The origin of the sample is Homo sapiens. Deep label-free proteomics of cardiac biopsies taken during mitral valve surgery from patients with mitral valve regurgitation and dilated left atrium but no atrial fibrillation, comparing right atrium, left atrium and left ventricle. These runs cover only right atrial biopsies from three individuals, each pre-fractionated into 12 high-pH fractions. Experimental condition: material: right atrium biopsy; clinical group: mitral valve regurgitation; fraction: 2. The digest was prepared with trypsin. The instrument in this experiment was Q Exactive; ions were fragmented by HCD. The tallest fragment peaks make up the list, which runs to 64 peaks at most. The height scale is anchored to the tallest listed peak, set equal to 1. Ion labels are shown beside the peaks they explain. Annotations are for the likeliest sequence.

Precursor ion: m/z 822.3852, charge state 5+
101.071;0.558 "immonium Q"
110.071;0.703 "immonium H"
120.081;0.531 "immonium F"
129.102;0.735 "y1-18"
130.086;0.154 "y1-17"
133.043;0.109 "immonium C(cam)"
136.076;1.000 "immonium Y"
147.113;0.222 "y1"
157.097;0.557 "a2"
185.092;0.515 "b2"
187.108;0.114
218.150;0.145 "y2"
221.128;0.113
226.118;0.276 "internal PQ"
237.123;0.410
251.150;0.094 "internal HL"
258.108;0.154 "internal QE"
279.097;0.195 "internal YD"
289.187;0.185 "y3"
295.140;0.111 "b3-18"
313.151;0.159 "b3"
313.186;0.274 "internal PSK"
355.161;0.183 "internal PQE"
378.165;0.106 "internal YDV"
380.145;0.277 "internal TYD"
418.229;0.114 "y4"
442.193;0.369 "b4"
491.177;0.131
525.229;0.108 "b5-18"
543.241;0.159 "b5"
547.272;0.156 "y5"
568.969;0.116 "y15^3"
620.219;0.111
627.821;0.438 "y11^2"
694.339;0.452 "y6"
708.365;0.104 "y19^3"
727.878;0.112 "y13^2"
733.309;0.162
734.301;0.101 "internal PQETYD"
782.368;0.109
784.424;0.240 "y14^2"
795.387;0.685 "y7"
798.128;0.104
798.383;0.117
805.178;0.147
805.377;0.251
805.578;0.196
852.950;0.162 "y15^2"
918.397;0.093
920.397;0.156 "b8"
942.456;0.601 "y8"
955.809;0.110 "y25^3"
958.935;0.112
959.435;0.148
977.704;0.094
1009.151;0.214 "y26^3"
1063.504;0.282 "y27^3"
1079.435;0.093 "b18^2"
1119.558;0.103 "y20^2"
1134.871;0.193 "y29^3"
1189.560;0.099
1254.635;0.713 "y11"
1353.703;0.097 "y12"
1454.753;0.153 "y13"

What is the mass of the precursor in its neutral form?
It comes to 4106.890 Da, via (m/z − 1.00728) × 5.

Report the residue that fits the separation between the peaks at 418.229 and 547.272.
The difference is 129.043, which corresponds to glutamate (E), residue mass 129.043.

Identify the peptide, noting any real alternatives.
SPQETYDVYC(+57.02)YVDHLDGDVFHLTVPSKFTFEEAAK [99%]

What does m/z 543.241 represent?
The signal at m/z 543.241 is annotated b5: the first 5 residues (SPQET), charge 1+.

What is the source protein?
Versican core protein (VCAN, P13611), residues 234 to 268.

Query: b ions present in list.
b2, b3, b4, b5, b8 and b18.

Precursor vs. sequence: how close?
Theoretical m/z = 822.3850, thus error = +0.3 ppm.